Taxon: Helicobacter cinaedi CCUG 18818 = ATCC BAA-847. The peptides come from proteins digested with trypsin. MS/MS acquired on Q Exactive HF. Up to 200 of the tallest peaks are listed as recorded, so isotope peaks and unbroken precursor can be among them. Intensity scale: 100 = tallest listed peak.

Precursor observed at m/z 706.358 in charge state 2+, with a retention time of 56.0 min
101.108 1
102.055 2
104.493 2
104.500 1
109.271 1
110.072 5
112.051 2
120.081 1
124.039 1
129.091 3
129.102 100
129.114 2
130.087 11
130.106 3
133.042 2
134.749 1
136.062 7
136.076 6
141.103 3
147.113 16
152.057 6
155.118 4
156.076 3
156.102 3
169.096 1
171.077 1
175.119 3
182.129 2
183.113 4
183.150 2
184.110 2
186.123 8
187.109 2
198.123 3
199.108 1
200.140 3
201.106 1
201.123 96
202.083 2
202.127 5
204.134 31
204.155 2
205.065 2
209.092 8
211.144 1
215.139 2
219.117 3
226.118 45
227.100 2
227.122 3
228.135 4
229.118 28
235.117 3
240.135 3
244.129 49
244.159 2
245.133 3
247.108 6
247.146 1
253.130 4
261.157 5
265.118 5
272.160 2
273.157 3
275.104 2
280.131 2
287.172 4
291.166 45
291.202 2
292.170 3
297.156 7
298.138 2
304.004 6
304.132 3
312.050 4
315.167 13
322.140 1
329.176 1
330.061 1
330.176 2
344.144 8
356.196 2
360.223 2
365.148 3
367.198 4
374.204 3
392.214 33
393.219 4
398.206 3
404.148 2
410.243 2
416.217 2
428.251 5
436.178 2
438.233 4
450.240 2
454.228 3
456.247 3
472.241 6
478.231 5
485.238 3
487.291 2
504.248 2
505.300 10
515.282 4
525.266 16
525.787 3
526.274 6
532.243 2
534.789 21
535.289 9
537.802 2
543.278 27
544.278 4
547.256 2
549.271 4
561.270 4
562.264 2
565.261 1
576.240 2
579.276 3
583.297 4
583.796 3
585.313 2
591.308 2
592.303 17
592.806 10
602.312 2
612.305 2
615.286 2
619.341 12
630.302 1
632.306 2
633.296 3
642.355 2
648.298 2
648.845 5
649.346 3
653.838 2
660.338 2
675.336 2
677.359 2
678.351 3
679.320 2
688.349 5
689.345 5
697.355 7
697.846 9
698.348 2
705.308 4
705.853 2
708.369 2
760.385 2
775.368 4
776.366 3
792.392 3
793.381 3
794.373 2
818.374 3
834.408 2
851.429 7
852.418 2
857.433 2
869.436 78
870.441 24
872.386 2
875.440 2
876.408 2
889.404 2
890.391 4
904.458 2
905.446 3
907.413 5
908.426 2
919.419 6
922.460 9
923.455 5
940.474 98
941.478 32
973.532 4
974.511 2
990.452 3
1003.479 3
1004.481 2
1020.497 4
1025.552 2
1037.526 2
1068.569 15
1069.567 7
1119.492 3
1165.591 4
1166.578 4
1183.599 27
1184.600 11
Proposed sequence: DIDKAYSNLTSGK - almost certain
Modifications: none; Matched intensity: 74%; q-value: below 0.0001; Source protein: GroES-like protein (HCBAA847_0027, A0AAI8QFU9); Measured neutral mass: 1410.701 Da; Residues the ladder does not order: Y6-S7
Assigned peaks: 101.11 = imm. K, 129.10 = y1-H2O, 130.09 = y1-NH3, 130.11 = y1-H2O iso1, 136.08 = imm. Y, 147.11 = y1, 186.12 = y2-H2O, 187.11 = y2-NH3, 200.14 = int(KA), 201.12 = a2, 202.08 = int(SN), 202.13 = a2 iso1, 204.13 = y2, 215.14 = int(LT), 228.14 = int(NL), 229.12 = b2, 244.13 = int(DK), 245.13 = int(DK) iso1, 273.16 = y3-H2O, 291.17 = y3, 292.17 = y3 iso1, 315.17 = int(DKA), 322.14 = int(AYS), 344.14 = b3, 365.15 = int(YSN), 374.20 = y4-H2O, 392.21 = y4, 393.22 = y4 iso1, 416.22 = int(SNLT), 428.25 = int(IDKA), 454.23 = b4-H2O, 472.24 = b4, 478.23 = int(DKAY), 487.29 = y5-H2O, 505.30 = y5, 515.28 = a5, 525.27 = b5-H2O, 525.79 = y10-H2O²⁺, 526.27 = b5-H2O iso1, 534.79 = y10²⁺, 535.29 = y10²⁺ iso1, 543.28 = b5, 544.28 = b5 iso1, 583.30 = y11-H2O²⁺, 583.80 = y11-H2O²⁺ iso1, 592.30 = y11²⁺, 592.81 = y11²⁺ iso1, 602.31 = y6-NH3, 619.34 = y6, 648.85 = y12²⁺, 649.35 = y12²⁺ iso1, 697.36 = parent-H2O²⁺, 697.85 = parent-NH3²⁺, 698.35 = parent-NH3²⁺ iso1, 775.37 = b7-H2O, 776.37 = b7-H2O iso1, 793.38 = b7, 851.43 = y8-H2O, 852.42 = y8-NH3, 869.44 = y8, 870.44 = y8 iso1, 889.40 = b8-H2O, 890.39 = b8-NH3, 907.41 = b8, 922.46 = y9-H2O, 940.47 = y9, 941.48 = y9 iso1, 1003.48 = b9-NH3, 1004.48 = b9-NH3 iso1, 1020.50 = b9, 1068.57 = y10, 1069.57 = y10 iso1, 1165.59 = y11-H2O, 1166.58 = y11-NH3, 1183.60 = y11, 1184.60 = y11 iso1